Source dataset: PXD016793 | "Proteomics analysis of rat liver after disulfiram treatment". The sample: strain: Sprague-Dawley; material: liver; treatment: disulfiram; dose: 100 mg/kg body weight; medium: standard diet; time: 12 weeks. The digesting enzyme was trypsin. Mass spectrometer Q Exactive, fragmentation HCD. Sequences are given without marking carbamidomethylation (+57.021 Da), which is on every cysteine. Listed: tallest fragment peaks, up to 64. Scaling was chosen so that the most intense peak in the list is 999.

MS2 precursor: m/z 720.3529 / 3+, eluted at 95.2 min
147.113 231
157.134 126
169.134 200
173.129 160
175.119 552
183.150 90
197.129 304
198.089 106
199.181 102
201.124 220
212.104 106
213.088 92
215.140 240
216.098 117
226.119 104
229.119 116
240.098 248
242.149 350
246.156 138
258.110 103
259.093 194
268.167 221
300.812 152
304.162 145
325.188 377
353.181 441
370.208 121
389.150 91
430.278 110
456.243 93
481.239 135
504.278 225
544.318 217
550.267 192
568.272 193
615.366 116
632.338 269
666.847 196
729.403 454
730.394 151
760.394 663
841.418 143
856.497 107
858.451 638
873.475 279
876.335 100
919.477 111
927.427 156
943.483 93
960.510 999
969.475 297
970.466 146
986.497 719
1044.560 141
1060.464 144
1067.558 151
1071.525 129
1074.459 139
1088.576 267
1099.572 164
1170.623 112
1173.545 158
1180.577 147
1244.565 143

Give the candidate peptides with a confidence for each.
ISDQ(deam)CPSSLAIQENANALAR (confidence 95%)

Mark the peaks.
173.129: a2
175.119: y1
201.124: b2
246.156: y2
370.208: ANAL internal
430.278: y4
456.243: PSSLA internal
544.318: y5
615.366: y6
729.403: y7
841.418: y8-NH3
858.451: y8
876.335: b8
969.475: y9-NH3
986.497: y9
1060.464: b10
1099.572: y10
1170.623: y11
1173.545: b11

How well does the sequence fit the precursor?
The deviation from the calculated m/z of 720.3514 is +2.0 ppm.